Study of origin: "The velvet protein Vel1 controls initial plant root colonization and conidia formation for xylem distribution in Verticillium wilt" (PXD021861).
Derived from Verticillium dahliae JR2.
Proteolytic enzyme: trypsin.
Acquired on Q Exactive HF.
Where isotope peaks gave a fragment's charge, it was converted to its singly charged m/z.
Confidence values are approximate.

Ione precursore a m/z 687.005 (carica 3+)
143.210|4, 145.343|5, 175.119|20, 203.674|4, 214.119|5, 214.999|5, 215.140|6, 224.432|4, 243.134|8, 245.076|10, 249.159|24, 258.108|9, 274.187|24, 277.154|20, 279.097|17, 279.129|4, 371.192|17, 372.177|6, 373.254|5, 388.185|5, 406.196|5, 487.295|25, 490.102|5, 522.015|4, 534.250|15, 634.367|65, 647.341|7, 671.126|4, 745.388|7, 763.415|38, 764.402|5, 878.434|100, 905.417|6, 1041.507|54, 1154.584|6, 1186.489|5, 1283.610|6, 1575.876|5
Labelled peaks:
- y1, 175.119
- y2, 274.187
- y3, 373.254
- y4, 487.295
- y5, 634.367
- y6, 763.415
- y7, 878.434
- y8, 1041.507
- y9, 1154.584
- y10, 1283.610
- b2, 277.154
- b3, 406.196
- b4, 534.250
- b5, 647.341
- b7, 905.417
- y6-H2O, 745.388
- b3-H2O, 388.185
- a2, 249.159
- int. NV, 214.119
- int. LE-CO, 215.140
- int. LE, 243.134
- int. DE, 245.076
- int. EQ, 258.108
- int. YD, 279.097
- int. LEQ, 371.192
- int. IEE, 372.177
Best candidate: YLEQIEELYDEFNVVR, very strong, 99%
Monoisotopic mass: 2057.9946 Da
Bonds covered: 14 of 15
From protein: ArsA/GET3 Anion-transporting ATPase-like domain-containing protein (BJF96_g7027, A0A2J8F6I7)
Residues: 292-307
Taxon: Verticillium dahliae